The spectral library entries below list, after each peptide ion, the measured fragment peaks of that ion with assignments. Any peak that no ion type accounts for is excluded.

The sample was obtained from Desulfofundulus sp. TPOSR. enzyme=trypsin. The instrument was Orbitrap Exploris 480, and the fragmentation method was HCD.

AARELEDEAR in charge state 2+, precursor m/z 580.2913
115.087(15) = a2
143.082(11) = b2
158.093(11) = y1-NH3
175.120(38) = y1
229.130(8) = y2-NH3
246.157(100) = y2
299.184(10) = b3
375.200(58) = y3
411.202(8) = b4-NH3
490.226(17) = y4
500.739(16) = y8-NH3++
571.284(14) = p-H2O++
670.356(18) = b6
732.356(20) = y6
785.384(100) = b7
843.386(8) = y7-H2O
861.399(28) = y7
914.427(90) = b8
957.470(9) = a9
985.460(22) = b9
1000.467(14) = y8-NH3
Assignment confidence: confident, 99%

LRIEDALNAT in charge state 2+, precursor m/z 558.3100
102.055(6) = y1-H2O
120.066(24) = y1
158.093(11) = int NA-CO
173.093(16) = y2-H2O
186.088(12) = int NA
191.103(18) = y2
228.135(10) = int LN
253.169(5) = b2-NH3
287.137(11) = y3-H2O
349.698(6) = b6++
463.260(4) = b8++
498.781(15) = b9++
512.320(9) = b4
549.304(12) = p-H2O++
627.349(38) = b5
680.381(4) = b6-H2O
698.387(100) = b6
783.477(19) = a7
811.471(78) = b7
897.520(8) = a8
908.492(4) = b8-NH3
925.514(72) = b8
968.556(10) = a9
996.552(11) = b9
Assignment confidence: confident, 99%

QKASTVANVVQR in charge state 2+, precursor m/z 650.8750
175.120(17) = y1
239.152(51) = b2-H2O
240.136(32) = b2-NH3
586.840(21) = y11++
615.359(19) = y5
641.868(87) = p-H2O++
642.365(91) = p-NH3++
686.400(39) = y6
785.452(37) = y7
886.508(33) = y8
973.548(46) = y9
1044.578(100) = y10
Assignment confidence: confident, 99%